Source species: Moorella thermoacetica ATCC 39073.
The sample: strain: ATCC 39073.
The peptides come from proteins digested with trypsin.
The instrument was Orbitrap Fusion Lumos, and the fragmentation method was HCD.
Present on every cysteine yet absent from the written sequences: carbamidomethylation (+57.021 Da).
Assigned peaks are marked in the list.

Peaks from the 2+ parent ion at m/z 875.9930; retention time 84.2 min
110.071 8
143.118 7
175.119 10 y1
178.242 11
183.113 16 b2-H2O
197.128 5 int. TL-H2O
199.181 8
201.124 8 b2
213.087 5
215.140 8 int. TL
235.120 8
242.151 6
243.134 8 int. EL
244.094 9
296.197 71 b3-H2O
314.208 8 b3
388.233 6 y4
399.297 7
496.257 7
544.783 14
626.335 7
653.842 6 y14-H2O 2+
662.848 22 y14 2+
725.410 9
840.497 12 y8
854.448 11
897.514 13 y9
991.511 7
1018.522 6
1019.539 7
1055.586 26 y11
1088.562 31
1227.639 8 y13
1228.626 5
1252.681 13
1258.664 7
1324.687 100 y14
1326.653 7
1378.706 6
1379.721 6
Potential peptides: {"VTLIPGDGTGPELIAAAR": "near certain, 99%"}
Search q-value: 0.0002
Specificity: one end was not made by the enzyme